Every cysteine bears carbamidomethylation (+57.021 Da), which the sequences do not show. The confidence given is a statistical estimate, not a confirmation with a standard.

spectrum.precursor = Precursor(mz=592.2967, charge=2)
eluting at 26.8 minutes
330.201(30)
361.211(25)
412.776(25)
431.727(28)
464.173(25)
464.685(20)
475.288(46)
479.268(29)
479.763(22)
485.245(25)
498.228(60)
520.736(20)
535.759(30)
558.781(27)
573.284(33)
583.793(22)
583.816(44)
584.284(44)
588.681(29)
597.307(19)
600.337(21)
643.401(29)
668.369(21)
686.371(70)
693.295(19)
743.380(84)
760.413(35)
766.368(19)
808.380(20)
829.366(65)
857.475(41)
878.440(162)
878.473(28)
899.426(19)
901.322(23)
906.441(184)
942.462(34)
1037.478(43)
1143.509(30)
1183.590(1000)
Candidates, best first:
1. LGFRPDGYMK | 99%
Modifications: none; Formula: C54H82N14O14S; Stretches of unproven order: G2-D6
Labelled peaks: 498.228 [y4]; 535.759 [y9^2+]; 583.793 [prec-NH3^2+]; 686.371 [b6]; 693.295 [y6-NH3]; 743.380 [b7]; 906.441 [b8]; 1037.478 [b9]; 1183.590 [prec]

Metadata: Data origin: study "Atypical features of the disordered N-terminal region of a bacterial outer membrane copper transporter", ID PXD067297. The sample was sourced from Caulobacter vibrioides NA1000. Conditions of this sample: strain: NA1000; medium: PYE. The protein sample was treated with trypsin for digestion. Data were collected on timsTOF Pro.